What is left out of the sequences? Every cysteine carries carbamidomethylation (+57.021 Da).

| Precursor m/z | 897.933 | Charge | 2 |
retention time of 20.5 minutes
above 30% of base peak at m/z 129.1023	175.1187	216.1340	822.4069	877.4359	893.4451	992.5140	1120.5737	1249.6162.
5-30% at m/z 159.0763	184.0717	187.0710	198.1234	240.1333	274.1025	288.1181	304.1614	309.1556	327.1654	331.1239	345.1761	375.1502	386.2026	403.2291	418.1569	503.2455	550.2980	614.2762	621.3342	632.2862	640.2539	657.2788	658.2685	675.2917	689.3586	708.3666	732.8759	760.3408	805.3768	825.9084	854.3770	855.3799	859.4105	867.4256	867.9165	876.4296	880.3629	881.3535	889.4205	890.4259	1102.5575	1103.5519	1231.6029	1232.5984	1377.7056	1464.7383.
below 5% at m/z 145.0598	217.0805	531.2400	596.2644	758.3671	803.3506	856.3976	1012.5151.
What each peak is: 175.1187 y1, 304.1614 y2, 403.2291 y3, 550.2980 y4, 621.3342 y5, 708.3666 y6, 822.4069 y7, 893.4451 y8, 992.5140 y9, 1120.5737 y10, 1249.6162 y11, 1377.7056 y12, 689.3586 y12(2+), 1464.7383 y13, 732.8759 y13(2+), 825.9084 y15(2+), 145.0598 b1, 331.1239 b3, 418.1569 b4, 675.2917 b6, 803.3506 b7, 386.2026 y3-NH3, 805.3768 y7-NH3, 1102.5575 y10-H2O, 1103.5519 y10-NH3, 1231.6029 y11-H2O, 1232.5984 y11-NH3, 184.0717 b2-H2O, 657.2788 b6-H2O, 658.2685 b6-NH3, 614.2762 b12-H2O(2+), 889.4205 parent-NH3(2+), 159.0763 internal SA, 187.0710 internal GE, 198.1234 internal SK-H2O, 216.1340 internal SK, 217.0805 internal ES, 274.1025 internal GES, 327.1654 internal ESK-H2O, 345.1761 internal ESK
Interpretation: (+43.01)-TGESKEQVANSAFVER
Match confidence: 99%
PTMs: carbamylation on the N-terminus
Precursor neutral mass: 1793.851 Da

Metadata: Organism: Homo sapiens. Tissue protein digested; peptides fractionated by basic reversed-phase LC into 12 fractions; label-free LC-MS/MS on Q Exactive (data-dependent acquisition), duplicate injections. Sample conditions: material: lung tissue; clinical group: lung squamous cell carcinoma tumor; method: label-free LC-MS/MS, Q Exactive, basic reversed-phase fractionation; fraction: bRPLC fraction 01. Ions fragmented via HCD.